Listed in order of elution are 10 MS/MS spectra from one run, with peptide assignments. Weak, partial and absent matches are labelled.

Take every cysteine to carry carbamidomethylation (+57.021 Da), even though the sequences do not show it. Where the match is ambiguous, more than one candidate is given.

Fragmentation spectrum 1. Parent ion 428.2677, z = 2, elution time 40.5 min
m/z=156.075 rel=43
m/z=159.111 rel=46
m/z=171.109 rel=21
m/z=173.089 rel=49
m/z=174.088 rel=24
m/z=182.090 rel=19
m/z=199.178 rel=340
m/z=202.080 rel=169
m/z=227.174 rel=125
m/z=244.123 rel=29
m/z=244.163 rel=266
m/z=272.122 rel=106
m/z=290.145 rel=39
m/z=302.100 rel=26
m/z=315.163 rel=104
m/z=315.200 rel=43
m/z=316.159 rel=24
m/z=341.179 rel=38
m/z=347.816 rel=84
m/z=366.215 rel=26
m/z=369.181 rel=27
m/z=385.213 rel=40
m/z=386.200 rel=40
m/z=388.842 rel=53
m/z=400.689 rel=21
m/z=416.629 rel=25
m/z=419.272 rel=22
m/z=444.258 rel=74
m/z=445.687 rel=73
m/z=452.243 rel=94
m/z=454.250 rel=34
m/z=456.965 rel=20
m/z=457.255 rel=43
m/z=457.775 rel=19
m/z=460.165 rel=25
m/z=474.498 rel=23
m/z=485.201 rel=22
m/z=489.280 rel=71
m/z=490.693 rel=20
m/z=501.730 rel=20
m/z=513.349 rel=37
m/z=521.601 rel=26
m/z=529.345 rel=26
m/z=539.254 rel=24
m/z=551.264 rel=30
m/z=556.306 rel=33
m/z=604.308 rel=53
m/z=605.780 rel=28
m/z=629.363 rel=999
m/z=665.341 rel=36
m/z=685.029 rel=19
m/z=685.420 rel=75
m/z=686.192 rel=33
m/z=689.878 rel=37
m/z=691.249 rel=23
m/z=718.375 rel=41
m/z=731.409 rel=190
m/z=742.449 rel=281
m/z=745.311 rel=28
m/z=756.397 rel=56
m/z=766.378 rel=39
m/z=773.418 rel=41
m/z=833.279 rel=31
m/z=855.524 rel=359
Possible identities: {"IISNLAPK": "80%"}
Peak labels: 629.363 y6; 855.524 p; 199.178 a2; 742.449 y7; 244.163 y2; 202.080 internal SN; 227.174 b2; 315.163 internal ISN; 315.200 y3; 386.200 internal SNLA

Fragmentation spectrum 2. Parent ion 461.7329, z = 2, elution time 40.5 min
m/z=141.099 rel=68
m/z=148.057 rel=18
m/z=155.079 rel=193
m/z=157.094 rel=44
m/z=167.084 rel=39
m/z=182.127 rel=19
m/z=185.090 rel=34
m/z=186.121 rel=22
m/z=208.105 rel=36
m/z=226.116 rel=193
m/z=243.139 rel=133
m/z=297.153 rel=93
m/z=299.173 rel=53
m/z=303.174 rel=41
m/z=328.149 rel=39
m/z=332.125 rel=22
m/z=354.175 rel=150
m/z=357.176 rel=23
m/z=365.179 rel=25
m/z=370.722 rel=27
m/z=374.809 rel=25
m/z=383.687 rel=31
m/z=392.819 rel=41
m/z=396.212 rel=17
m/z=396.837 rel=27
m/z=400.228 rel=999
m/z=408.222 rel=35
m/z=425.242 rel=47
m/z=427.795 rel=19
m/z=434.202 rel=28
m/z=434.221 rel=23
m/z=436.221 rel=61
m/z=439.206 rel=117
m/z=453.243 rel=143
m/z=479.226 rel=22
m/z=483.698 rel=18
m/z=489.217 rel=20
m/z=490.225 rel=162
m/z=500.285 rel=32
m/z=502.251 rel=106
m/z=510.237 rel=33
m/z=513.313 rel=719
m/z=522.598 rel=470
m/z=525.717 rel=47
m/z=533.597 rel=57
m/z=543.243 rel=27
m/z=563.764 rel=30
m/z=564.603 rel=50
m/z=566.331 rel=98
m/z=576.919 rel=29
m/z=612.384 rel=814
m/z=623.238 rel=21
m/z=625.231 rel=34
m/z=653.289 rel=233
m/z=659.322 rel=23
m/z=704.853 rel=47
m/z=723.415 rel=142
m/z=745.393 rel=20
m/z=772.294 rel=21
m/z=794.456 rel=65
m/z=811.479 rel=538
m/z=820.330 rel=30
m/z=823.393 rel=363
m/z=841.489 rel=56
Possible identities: {"VGLYGEER": "90%"}
PTMs: none | Cleavages seen: 4 of 7 | Order taken from the database: G5-R8
Peak labels: 823.393 y7; 653.289 y5; 490.225 y4; 157.094 b2; 383.687 y6^2

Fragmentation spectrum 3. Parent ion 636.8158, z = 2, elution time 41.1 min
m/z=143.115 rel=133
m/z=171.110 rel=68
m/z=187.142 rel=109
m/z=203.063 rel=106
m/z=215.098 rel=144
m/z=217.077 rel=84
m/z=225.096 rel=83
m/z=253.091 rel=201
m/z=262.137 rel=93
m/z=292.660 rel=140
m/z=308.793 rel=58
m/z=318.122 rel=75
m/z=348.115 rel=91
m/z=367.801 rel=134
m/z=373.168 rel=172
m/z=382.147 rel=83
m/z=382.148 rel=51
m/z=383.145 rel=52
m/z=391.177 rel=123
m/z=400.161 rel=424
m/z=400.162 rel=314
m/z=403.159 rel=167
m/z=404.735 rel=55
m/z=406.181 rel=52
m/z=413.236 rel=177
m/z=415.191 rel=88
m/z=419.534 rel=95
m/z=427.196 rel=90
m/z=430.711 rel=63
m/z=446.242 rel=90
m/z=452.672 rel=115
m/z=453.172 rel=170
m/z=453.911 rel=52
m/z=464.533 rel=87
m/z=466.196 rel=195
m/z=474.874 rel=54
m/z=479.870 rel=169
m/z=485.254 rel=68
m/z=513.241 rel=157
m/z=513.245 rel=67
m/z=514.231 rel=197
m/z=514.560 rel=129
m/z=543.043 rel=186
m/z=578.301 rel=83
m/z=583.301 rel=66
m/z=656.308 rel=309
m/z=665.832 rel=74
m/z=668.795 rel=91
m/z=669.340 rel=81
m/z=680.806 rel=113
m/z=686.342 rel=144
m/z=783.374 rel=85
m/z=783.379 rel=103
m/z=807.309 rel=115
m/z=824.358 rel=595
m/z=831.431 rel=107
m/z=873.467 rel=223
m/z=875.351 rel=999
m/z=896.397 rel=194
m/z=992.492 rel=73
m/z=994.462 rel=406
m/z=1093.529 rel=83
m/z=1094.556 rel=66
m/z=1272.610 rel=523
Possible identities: {"FDHIVGNVEDK": "99%"}
PTMs: none | Cleavages seen: 6 of 10 | Order taken from the database: F1-H3, V5-G6, D10-K11
Peak labels: 994.462 b9-NH3; 400.162 b3; 873.467 y8; 373.168 y3-H2O; 391.177 y3; 783.379 b7; 262.137 y2; 669.340 b6; 513.245 b4; 382.148 b3-H2O

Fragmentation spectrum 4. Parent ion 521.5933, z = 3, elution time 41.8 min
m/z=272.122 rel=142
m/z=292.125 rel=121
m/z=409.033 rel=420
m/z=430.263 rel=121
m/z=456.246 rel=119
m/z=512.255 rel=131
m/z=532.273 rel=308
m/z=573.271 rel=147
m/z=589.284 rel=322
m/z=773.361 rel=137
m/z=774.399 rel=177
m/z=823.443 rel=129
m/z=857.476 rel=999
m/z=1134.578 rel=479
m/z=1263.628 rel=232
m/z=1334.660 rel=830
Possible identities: {"EVAEAAAFGKPDETK": "90%"}
PTMs: none | Cleavages seen: 6 of 14 | Order taken from the database: E1-V2, A6-F8, G9-K10, P11-K15
Peak labels: 1334.660 y13; 1134.578 y11; 589.284 y5; 532.273 y10^2; 1263.628 y12; 774.399 y7; 272.122 internal AEA

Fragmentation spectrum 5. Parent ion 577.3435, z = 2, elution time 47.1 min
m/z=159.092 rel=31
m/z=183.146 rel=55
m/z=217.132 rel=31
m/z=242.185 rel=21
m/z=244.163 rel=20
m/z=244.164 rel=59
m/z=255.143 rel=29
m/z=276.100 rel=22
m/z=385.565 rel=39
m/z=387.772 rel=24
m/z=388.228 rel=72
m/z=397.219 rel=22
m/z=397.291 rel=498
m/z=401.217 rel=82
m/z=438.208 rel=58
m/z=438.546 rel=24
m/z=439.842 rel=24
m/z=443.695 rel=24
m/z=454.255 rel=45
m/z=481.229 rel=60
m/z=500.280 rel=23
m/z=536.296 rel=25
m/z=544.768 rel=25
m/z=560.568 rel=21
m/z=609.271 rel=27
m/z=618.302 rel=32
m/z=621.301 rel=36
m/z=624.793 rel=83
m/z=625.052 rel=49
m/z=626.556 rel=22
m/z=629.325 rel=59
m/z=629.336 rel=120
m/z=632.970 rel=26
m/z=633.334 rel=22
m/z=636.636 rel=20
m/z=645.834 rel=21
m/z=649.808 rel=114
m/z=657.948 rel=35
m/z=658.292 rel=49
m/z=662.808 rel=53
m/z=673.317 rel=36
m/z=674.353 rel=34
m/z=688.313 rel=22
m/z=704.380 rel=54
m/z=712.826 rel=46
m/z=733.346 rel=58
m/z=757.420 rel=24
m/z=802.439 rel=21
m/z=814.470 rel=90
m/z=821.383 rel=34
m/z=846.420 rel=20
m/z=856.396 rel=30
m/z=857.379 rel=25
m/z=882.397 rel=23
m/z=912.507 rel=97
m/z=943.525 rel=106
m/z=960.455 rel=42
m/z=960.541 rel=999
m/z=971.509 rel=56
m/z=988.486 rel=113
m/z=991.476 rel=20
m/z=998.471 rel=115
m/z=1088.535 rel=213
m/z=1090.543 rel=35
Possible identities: {"LKPITDEIPK": "60%"}
Peak labels: 912.507 y8; 244.164 y2; 242.185 b2

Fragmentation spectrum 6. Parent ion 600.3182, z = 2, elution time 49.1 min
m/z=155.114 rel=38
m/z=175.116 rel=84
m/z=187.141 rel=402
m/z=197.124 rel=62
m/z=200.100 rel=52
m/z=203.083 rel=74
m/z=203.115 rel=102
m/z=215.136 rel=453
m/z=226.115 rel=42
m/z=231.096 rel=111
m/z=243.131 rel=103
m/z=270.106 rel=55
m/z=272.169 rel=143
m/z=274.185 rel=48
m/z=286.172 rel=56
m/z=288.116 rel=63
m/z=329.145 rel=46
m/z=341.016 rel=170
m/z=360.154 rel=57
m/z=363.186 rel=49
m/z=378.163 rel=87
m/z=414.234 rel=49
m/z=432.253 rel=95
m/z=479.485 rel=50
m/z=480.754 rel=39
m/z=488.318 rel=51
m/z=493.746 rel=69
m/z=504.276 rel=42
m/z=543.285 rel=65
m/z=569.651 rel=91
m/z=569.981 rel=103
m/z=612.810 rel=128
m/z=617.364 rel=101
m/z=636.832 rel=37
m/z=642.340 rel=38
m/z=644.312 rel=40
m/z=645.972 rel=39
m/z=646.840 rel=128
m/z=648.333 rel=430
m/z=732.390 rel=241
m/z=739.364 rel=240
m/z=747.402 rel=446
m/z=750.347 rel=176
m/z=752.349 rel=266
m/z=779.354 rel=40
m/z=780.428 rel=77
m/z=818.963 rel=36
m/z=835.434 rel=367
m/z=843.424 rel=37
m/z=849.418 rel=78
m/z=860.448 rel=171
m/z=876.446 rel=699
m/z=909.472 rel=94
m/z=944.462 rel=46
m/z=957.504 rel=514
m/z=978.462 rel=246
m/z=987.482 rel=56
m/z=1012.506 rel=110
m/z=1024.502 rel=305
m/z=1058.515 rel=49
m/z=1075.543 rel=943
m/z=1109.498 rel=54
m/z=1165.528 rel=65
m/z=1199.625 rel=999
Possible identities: {"EIPQDLTEVR": "99%"}
PTMs: none | Cleavages seen: 7 of 9 | Order taken from the database: E1-I2, T7-E8
Peak labels: 1199.625 p; 957.504 y8; 215.136 a2; 732.390 y6; 860.448 y7; 243.131 b2; 617.364 y5; 175.116 y1; 274.185 y2; 504.276 y4; 843.424 y7-NH3

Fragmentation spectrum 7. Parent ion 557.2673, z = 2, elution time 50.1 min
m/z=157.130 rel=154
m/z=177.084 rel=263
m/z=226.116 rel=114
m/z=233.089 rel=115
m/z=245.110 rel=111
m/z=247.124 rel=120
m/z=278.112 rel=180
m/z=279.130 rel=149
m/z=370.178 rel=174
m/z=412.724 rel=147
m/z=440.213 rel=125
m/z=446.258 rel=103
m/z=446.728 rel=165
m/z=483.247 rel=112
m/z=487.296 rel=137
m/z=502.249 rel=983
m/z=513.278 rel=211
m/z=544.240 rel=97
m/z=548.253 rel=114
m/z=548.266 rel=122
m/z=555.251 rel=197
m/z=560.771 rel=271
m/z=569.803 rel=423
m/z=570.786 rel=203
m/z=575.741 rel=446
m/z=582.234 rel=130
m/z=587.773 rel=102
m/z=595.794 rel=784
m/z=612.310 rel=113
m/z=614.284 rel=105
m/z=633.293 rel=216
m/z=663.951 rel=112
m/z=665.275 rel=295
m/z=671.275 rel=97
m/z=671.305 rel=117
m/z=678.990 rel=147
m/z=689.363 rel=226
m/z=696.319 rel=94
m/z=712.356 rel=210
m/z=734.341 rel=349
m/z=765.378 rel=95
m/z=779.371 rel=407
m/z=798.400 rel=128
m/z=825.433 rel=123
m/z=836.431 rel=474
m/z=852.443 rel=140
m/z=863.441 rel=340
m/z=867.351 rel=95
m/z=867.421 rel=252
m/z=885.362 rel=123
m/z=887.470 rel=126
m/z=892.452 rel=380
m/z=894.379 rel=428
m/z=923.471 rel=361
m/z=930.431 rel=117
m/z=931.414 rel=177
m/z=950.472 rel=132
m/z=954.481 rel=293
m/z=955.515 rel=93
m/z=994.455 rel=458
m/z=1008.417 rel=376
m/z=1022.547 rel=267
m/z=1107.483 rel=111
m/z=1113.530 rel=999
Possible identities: {"YNFSDVVNR": "90%"}
PTMs: none | Cleavages seen: 4 of 8 | Order taken from the database: S4-D5, V6-R9
Peak labels: 1113.530 p; 836.431 y7; 689.363 y6; 278.112 b2; 487.296 y4; 950.472 y8; 548.266 p-H2O^2

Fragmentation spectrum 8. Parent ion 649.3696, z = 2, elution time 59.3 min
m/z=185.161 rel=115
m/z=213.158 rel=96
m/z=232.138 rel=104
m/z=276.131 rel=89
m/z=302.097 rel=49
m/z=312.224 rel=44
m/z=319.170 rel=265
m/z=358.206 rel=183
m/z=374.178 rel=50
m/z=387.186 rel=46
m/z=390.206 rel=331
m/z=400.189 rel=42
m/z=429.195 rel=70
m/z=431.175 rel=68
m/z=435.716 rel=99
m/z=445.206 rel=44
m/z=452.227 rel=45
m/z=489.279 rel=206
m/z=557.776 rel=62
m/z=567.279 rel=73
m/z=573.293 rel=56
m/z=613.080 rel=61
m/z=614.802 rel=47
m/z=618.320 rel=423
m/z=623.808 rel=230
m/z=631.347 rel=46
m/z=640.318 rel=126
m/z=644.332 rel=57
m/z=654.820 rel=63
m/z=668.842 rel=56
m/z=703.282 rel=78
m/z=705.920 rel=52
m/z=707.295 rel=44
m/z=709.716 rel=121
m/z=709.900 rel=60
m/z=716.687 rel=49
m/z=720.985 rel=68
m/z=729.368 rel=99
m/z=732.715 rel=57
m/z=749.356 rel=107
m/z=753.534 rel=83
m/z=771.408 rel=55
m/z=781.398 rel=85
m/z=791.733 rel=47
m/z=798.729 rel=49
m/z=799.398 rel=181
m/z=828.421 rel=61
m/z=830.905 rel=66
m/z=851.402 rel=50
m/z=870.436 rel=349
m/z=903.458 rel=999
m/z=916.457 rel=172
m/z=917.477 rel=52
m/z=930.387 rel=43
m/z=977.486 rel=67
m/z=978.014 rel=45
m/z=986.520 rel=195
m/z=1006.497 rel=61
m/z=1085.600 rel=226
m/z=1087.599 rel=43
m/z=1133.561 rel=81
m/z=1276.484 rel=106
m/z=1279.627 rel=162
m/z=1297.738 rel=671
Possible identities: {"VIVSLEDLAPNK": "90%"}
PTMs: none | Cleavages seen: 3 of 11 | Order taken from the database: V1-I2, S4-A9, P10-K12
Peak labels: 1085.600 y10; 986.520 y9; 358.206 y3; 640.318 y6-NH3; 185.161 a2; 213.158 b2; 312.224 b3

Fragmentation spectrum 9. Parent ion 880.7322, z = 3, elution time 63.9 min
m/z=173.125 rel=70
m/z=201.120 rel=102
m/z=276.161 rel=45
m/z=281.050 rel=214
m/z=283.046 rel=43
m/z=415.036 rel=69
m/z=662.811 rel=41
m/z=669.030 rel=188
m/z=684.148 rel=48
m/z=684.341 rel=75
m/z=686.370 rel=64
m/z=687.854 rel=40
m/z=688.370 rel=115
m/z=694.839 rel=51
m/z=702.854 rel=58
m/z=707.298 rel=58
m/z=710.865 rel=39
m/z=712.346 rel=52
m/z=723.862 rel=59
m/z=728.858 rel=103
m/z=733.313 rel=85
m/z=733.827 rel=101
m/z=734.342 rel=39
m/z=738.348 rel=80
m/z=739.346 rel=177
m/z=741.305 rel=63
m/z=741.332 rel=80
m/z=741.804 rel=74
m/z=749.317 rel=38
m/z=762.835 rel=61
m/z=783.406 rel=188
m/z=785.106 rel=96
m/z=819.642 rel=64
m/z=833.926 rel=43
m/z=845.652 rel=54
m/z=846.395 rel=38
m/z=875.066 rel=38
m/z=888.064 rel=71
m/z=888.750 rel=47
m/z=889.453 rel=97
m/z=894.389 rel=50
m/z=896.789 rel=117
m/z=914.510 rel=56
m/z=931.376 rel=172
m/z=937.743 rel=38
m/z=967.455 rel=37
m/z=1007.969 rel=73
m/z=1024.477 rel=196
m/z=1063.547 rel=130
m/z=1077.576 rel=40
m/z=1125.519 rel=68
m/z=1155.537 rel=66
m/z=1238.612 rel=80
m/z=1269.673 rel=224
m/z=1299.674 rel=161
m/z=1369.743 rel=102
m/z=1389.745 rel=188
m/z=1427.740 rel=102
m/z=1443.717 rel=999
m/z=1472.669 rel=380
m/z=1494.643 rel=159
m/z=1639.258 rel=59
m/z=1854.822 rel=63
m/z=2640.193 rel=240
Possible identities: {"IEDTNPNNIYPQAYDMIQEDTR": "60%"}
Peak labels: 2640.193 p; 733.827 y12^2; 875.066 p-NH3^3

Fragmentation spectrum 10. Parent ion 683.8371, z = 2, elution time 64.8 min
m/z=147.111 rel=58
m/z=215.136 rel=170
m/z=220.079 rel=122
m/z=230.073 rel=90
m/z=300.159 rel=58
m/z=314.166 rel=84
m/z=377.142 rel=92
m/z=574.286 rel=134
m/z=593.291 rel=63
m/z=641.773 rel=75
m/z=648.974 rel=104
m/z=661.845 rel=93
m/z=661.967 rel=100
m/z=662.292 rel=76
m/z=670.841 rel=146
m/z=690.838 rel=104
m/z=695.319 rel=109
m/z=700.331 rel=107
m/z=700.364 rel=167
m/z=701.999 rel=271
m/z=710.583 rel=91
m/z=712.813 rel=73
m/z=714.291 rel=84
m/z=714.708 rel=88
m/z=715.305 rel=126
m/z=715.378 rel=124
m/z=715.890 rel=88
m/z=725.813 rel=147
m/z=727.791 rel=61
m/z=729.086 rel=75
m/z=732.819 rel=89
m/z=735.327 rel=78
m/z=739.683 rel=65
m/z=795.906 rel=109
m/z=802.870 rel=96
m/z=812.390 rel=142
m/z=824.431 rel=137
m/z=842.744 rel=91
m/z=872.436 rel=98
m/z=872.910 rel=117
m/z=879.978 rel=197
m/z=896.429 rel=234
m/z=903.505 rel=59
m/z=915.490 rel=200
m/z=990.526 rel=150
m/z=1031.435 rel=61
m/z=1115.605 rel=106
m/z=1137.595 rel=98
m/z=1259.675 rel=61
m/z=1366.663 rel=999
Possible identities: {"NDFSEIVNMGLK": "90%"}
PTMs: none | Cleavages seen: 4 of 11 | Order taken from the database: N1-D2, E5-L11
Peak labels: 1366.663 p; 990.526 y9; 1137.595 y10; 377.142 b3; 230.073 b2; 903.505 y8; 147.111 y1

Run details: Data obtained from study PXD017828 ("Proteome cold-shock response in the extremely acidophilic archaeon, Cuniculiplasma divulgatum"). The sample was sourced from Cuniculiplasma divulgatum. The study asks how the acidophilic archaeon Cuniculiplasma divulgatum responds to a short cold shock. Triplicate exponential cultures grown at 37 °C were split; one half was placed at 0 °C for 3 h while the other half stayed at 37 °C, and intracellular proteomes were compared by label-free quantification. Cells bead-beaten in ammonium bicarbonate with protease inhibitors; RapiGest denaturation, DTT/iodoacetamide, overnight trypsin digestion; glycophosphorylase B standard spiked; nanoACQUITY UPLC with SYNAPT G2-Si label-free quantification. The sample: strain: S5 (JCM 30642T); material: cells; medium: modified DSMZ medium 88. Digest: trypsin.